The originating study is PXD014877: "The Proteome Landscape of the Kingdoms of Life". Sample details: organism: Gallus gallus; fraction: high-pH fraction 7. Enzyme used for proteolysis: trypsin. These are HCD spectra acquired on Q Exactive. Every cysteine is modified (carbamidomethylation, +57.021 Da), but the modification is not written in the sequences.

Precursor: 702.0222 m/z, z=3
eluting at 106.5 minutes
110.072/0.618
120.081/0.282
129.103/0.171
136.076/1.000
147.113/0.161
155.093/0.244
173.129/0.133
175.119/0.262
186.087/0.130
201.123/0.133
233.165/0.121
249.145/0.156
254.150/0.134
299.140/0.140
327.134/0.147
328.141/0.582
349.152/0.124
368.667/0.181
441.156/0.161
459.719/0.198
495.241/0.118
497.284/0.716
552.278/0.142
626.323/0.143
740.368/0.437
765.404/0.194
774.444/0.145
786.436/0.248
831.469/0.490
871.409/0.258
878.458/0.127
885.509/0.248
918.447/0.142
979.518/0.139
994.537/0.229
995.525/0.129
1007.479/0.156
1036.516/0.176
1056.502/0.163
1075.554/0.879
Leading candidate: DATSKVALVYGQMNEPPGAR, fairly high, 90%
Modified residues: none; Error: +1.4 ppm; Cleavages seen: 7 of 19; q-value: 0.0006; Precursor neutral mass: 2103.045 Da
Interpreted peaks:
136.076  Y immonium
175.119  y1
249.145  y5++
349.152  int. YGQ
497.284  y5
626.323  y6
740.368  y7
786.436  b8
871.409  y8
885.509  b9